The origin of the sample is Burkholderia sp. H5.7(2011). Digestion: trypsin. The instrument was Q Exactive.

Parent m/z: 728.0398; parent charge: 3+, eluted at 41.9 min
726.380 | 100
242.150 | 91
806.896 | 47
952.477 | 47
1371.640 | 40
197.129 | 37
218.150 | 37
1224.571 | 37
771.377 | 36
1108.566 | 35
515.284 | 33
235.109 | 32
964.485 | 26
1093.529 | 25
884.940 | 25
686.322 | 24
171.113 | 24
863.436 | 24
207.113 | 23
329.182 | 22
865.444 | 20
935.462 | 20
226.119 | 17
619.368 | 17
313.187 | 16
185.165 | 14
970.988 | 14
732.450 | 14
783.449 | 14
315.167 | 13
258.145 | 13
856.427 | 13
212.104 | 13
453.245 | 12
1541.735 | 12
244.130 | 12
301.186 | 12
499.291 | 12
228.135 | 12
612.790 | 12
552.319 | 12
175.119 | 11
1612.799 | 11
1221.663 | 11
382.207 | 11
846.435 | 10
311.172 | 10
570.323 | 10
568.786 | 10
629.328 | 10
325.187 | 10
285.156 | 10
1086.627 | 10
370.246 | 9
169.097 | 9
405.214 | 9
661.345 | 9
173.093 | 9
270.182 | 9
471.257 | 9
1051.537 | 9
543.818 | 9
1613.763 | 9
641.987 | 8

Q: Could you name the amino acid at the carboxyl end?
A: Lysine, i.e. K.

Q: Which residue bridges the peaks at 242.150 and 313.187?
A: The spacing comes out at 71.037. That corresponds to alanine (A), residue mass 71.037.

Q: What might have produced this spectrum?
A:
* AAVATGVAGLFMETHPNPAEAK 0.99

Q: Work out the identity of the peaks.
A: [(218.150, "y2"), (515.284, "y5"), (258.145, "y5 2+"), (629.328, "y6"), (315.167, "y6 2+"), (726.380, "y7"), (863.436, "y8"), (964.485, "y9"), (1093.529, "y10"), (1224.571, "y11"), (612.790, "y11 2+"), (1371.640, "y12"), (686.322, "y12 2+"), (1541.735, "y14"), (771.377, "y14 2+"), (806.896, "y15 2+"), (856.427, "y16 2+"), (884.940, "y17 2+"), (935.462, "y18 2+"), (970.988, "y19 2+"), (242.150, "b3"), (313.187, "b4"), (471.257, "b6"), (570.323, "b7"), (329.182, "y3-H2O"), (453.245, "b6-H2O"), (552.319, "b7-H2O"), (169.097, "internal PA"), (171.113, "internal AV"), (173.093, "internal AT"), (212.104, "internal PN"), (228.135, "internal GVA"), (285.156, "internal GVAG")]

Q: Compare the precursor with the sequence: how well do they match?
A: The computed m/z is 728.0369; the error is therefore +4.0 ppm.

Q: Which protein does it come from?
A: 2-dehydro-3-deoxyphosphooctonate aldolase (kdsA, A0AAQ0FCA0, Burkholderia cepacia), residues 226 to 247.